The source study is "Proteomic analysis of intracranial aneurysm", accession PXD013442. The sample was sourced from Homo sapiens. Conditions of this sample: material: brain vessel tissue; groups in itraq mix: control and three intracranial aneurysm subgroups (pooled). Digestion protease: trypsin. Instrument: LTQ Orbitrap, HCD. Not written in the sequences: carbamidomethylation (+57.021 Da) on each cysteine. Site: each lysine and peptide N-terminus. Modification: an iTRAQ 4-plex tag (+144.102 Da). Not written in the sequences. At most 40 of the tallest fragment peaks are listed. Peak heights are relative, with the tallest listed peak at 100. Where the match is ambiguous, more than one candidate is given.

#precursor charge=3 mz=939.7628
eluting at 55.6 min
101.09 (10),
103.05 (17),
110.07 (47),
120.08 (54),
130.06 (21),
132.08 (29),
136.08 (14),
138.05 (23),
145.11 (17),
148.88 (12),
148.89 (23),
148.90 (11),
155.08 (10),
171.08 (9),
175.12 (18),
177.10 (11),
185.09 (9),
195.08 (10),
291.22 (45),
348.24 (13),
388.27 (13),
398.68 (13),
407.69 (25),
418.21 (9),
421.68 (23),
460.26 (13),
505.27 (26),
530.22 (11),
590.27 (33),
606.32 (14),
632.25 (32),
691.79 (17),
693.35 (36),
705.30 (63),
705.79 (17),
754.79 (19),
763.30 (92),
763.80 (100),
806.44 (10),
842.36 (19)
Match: LCGDDHFCNFDVAATGSLSTGTATR 0.90
Chemical formula: C114[13C]3H181N34[15N]O42S2 | Calculated monoisotopic mass: 2816.2616 Da | Precursor error: +1.8 ppm | Share of listed intensity explained: 63% | Backbone bonds with an ion: 11 of 24 | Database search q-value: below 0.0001 | Organism: Homo sapiens | Measured neutral mass: 2816.267 Da
Matched peaks:
101.09 (10) <?>,
103.05 (17) <?>,
110.07 (47) <immonium H>,
120.08 (54) <immonium F>,
130.06 (21) <?>,
132.08 (29) <?>,
136.08 (14) <?>,
138.05 (23) <?>,
145.11 (17) <intact tag>,
148.88 (12) <?>,
148.89 (23) <?>,
148.90 (11) <?>,
155.08 (10) <?>,
171.08 (9) <?>,
175.12 (18) <y1>,
177.10 (11) <?>,
185.09 (9) <?>,
195.08 (10) <?>,
291.22 (45) <?>,
348.24 (13) <?>,
388.27 (13) <?>,
398.68 (13) <?>,
407.69 (25) <?>,
418.21 (9) <?>,
421.68 (23) <b6 2+>,
460.26 (13) <?>,
505.27 (26) <y5>,
530.22 (11) <?>,
590.27 (33) <b4>,
606.32 (14) <y6>,
632.25 (32) <b9 2+>,
691.79 (17) <?>,
693.35 (36) <y7>,
705.30 (63) <b5>,
705.79 (17) <b10 2+>,
754.79 (19) <b11-NH3 2+>,
763.30 (92) <b11 2+>,
763.80 (100) <b11 2+ M+1>,
806.44 (10) <y8>,
842.36 (19) <b6>